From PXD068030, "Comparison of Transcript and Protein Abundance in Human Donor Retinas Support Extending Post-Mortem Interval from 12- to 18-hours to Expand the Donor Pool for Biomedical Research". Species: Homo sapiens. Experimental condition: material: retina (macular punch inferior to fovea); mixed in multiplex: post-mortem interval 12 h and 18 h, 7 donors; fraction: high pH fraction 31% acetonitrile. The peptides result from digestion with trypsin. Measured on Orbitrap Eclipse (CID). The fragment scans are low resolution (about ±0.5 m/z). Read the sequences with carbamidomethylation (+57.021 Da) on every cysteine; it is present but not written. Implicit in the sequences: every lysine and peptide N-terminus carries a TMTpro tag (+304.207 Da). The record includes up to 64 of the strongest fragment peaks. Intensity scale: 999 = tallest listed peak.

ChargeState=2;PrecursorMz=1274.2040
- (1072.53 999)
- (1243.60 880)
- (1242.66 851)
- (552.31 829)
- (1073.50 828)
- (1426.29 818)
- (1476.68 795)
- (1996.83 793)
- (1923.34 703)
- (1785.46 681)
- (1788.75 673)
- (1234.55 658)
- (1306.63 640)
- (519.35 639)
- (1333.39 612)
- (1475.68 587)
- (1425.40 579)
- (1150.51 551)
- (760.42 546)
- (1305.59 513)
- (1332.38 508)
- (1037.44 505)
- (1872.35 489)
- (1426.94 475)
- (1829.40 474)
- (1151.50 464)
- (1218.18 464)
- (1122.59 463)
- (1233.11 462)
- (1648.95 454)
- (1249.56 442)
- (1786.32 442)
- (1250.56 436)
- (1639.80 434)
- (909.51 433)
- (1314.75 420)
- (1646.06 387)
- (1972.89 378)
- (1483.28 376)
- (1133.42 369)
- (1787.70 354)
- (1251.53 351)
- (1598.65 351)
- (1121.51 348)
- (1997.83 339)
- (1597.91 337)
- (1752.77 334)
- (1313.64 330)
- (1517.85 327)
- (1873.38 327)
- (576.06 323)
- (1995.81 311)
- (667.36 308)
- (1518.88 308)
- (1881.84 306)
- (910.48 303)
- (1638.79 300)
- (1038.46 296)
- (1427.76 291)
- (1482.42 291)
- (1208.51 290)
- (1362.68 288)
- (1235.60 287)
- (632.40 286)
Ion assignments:
- 552.31: y2+
- 667.36: y3+
- 909.51: y5+
- 1072.53: y6+
- 1242.66: y8+
- 1313.64: y9+
- 1426.94: y10+
- 1787.70: y14+
- 519.35: b2+
- 632.40: b3+
- 760.42: b4+
- 1121.51: b8+
- 1234.55: b9+
- 1305.59: b10+
- 1362.68: b11+
- 1475.68: b12+
- 1638.79: b13+
- 1995.81: b16+
- 910.48: y5+ isotope
- 1073.50: y6+ isotope
- 1235.60: b9+ isotope
- 1427.76: y10+ isotope
Assignment: TLLQGSGCLAGIYLEDTK 0.99
Formula: C100[13C]14H189N23[15N]4O35S
Bond coverage: 11 of 17
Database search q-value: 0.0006
Species: Homo sapiens
Observed mass: 2546.393 Da
Order taken from the database: T1-L2, G5-C8, L14-E15, T17-K18